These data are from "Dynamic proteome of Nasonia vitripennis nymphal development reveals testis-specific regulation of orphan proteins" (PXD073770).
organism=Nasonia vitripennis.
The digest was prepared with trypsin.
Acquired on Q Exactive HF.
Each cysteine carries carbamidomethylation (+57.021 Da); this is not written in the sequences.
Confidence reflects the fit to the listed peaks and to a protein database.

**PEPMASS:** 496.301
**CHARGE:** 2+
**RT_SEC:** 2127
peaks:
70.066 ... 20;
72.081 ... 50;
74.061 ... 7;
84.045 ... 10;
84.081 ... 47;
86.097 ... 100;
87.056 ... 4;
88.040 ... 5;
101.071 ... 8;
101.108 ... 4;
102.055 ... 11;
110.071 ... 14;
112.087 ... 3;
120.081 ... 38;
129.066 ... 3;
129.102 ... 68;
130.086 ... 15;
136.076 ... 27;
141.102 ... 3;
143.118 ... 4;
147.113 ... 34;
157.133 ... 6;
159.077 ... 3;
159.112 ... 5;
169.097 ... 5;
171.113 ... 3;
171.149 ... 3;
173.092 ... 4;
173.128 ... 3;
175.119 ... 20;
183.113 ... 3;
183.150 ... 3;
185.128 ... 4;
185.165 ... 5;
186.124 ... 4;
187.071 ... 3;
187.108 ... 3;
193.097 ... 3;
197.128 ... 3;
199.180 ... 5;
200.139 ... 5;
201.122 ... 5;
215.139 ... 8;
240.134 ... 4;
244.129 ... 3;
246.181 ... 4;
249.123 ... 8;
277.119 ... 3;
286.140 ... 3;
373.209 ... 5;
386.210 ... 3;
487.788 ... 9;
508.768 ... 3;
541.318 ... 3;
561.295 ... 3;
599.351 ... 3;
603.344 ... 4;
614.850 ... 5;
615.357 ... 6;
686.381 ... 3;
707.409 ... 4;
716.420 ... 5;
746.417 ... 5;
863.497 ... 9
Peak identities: [(147.113, "y1"), (246.181, "y2"), (707.409, "y6"), (863.497, "y8"), (186.124, "b2"), (599.351, "b6"), (746.417, "b7"), (129.102, "y1-H2O"), (130.086, "y1-NH3"), (603.344, "y5-NH3"), (169.097, "b2-NH3"), (101.108, "a1"), (487.788, "parent-NH3²⁺"), (159.112, "int. VS-CO"), (173.128, "int. SI-CO"), (183.113, "int. SI-H2O"), (187.108, "int. VS"), (201.122, "int. SI"), (244.129, "int. GVS"), (72.081, "immonium V"), (84.081, "immonium K-NH3"), (86.097, "immonium L/I"), (87.056, "immonium N"), (120.081, "immonium F")]
Suggested sequence: KGVSINFVK
Probability correct: 0.99
Modifications: none; Formula: C46H78N12O12; Calculated mass: 990.5862 Da; Backbone bonds with an ion: 6 of 8; Species: Nasonia vitripennis; Measured neutral mass: 990.587 Da; Residues whose order the peaks leave open: S4-N6